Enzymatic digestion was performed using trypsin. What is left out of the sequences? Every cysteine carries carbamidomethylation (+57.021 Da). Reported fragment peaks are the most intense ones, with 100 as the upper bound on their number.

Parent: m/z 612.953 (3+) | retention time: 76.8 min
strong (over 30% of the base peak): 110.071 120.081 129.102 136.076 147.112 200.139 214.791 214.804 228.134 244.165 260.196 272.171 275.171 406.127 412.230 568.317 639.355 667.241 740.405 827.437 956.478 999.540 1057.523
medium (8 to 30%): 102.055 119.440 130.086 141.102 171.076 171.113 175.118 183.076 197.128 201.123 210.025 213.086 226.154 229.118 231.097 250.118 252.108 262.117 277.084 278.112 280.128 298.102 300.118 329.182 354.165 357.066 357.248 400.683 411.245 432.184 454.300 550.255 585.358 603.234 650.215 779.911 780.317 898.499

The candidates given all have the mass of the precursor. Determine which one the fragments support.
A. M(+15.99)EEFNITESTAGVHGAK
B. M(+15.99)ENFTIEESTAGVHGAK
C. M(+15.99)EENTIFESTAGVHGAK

M(+15.99)EEFNITESTAGVHGAK (A). The b and y ions that match come to 13 for A, 9 for B and 10 for C.

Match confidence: 99%
Matched peaks:
y1 +K 147.112
y3 +GA 275.171
y4 +H 412.230
y6 +GV 568.317
y7 +A 639.355
y8 +T 740.405
y9 +S 827.437
y10 +E 956.478
y11 +T 1057.523
b2 +M(+15.99)E 277.084
b3 +E 406.127
b5 +FN 667.241
b6 +I 780.317
y1-H2O 129.102
y1-NH3 130.086
y2-H2O 200.139
y2-NH3 201.123
b2-CH4SO 213.086
b5-NH3 650.215
internal-TE 231.097
internal-FN 262.117
imm E 102.055
imm H 110.071
imm F 120.081
Likely also present: NITAGANPIEVK (2+, m/z 613.84): b2 228.134, b3 329.182, y5 585.358, y9 898.499, y10 999.540